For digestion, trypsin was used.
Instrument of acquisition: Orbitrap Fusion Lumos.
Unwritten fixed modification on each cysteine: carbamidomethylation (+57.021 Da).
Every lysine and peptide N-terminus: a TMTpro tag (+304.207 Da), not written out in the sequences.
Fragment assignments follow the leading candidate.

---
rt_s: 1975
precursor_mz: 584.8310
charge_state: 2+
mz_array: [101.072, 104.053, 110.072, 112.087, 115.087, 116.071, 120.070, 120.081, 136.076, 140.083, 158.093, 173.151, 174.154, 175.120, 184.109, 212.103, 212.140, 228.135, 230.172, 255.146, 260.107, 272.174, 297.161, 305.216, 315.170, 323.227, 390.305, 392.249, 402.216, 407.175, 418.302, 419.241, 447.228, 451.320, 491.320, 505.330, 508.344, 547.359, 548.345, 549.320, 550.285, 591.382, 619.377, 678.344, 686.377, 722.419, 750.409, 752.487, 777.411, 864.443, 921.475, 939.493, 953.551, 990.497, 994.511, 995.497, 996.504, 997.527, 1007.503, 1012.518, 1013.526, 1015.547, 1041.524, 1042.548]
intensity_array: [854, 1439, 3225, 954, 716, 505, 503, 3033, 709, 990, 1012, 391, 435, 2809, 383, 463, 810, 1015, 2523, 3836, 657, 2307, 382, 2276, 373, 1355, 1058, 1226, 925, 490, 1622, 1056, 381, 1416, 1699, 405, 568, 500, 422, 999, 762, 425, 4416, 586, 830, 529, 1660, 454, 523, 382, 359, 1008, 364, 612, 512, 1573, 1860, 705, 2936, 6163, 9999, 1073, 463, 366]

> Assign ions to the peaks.
y1: 175.120
y2: 272.174
y3: 419.241
y4: 550.285
y5: 678.344
y6: 777.411
b1: 392.249
b2: 491.320
b3: 619.377
y1-17: 158.093
y2-17: 255.146
y3-17: 402.216
a3: 591.382
QMF internal: 407.175
imm(Q): 101.072
imm(M): 104.053
imm(R-17): 112.087
imm(F): 120.081
cleaved tag: 305.216

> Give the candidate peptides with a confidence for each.
SVQMFPR - 0.99

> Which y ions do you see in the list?
y1, y2, y3, y4, y5 and y6.